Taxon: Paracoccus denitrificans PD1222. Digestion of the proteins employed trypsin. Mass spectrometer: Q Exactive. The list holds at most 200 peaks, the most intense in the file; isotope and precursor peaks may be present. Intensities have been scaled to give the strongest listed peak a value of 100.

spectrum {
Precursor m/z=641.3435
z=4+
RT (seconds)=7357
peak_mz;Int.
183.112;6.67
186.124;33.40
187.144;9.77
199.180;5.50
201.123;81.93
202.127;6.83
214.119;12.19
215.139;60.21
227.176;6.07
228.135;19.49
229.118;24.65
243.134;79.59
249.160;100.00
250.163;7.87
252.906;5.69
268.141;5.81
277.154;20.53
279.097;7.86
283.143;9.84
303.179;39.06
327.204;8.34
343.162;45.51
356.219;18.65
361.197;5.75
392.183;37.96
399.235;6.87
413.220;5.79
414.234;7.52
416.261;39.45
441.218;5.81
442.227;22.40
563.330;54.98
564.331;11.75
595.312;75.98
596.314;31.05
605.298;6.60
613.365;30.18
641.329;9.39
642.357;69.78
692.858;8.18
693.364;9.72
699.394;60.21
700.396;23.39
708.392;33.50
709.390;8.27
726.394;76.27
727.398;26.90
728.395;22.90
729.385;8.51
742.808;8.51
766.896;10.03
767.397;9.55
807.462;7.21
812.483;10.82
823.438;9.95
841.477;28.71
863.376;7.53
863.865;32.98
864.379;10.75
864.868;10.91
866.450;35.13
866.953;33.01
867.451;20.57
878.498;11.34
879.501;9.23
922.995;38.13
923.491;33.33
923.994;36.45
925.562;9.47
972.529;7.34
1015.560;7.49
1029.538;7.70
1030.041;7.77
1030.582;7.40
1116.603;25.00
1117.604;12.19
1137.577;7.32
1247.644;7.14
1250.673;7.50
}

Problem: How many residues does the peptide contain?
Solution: A total of 21 residues.

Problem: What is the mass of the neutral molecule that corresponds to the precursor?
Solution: It is 2561.345 Da, since (m/z − 1.00728) × 4 gives that value.

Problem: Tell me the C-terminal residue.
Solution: R, arginine.

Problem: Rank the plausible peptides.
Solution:
- IYDINVLSIFHMTHAVLPHWR, probability 99%

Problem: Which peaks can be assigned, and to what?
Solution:
- 249.160: a(2)
- 595.312: y(4)
- 343.162: internal DIN
- 922.995: y(15) 2+
- 392.183: b(3)
- 923.994: y(15) 2+ M+2
- 866.450: y(14) 2+
- 708.392: y(5)
- 923.491: y(15) 2+ M+1
- 866.953: y(14) 2+ M+1
- 596.314: y(4) M+1
- 1116.603: y(9)
- 442.227: internal DINV
- 867.451: y(14) 2+ M+2
- 277.154: b(2)
- 1117.604: y(9) M+1
- 878.498: y(7)
- 693.364: y(11) 2+ M+1
- 879.501: y(7) M+1
- 327.204: internal INV
- 709.390: y(5) M+1
- 692.858: y(11) 2+
- 250.163: a(2) M+1
- 1030.041: y(17) 2+ M+1
- 1029.538: y(17) 2+
- 414.234: internal NVLS
- 1015.560: y(8)
- 972.529: y(16) 2+
- 807.462: y(6)
- 1247.644: y(10)
- 361.197: y(2)

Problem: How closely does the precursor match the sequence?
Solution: With a calculated m/z of 641.3414, the error comes to +3.3 ppm.